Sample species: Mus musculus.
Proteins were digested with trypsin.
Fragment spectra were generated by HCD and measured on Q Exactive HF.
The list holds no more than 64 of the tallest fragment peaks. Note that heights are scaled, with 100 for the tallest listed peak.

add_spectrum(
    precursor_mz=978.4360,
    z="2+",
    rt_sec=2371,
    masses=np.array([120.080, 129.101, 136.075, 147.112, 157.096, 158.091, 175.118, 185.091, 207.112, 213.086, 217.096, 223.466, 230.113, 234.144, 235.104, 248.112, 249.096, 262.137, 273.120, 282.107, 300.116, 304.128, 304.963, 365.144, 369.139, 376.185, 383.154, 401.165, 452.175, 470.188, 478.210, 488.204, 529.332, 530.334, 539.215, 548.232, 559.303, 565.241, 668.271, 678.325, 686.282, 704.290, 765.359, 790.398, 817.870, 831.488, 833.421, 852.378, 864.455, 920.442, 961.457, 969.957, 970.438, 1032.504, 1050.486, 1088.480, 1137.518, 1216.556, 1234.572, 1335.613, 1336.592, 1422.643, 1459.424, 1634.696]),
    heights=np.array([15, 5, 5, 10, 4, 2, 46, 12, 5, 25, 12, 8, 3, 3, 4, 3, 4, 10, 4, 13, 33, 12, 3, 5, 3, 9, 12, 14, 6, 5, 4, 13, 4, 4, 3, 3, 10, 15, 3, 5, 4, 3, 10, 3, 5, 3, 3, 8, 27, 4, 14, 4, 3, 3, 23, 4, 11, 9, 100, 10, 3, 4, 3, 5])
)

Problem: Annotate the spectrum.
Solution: {"imm F": 120.080, "y(1)-H2O": 129.101, "y(1)": 147.112, "internal-SP-CO": 157.096, "internal-SP": 185.091, "a(2)": 207.112, "internal-PD": 213.086, "b(2)-H2O": 217.096, "b(2)": 235.104, "y(2)": 262.137, "internal-SPD-H2O": 282.107, "internal-SPD": 300.116, "b(3)-H2O": 304.128, "internal-PDST": 401.165, "y(4)": 478.210, "y(5)": 565.241, "y(6)": 678.325, "b(7)-H2O": 704.290, "y(7)": 765.359, "y(16)++": 817.870, "y(8)": 852.378, "y(10)": 1050.486, "y(11)": 1137.518, "y(12)-H2O": 1216.556, "y(12)": 1234.572, "y(13)": 1335.613, "y(14)": 1422.643}

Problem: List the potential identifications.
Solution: FSSPDSTPSPTSSLSSEDK, 0.99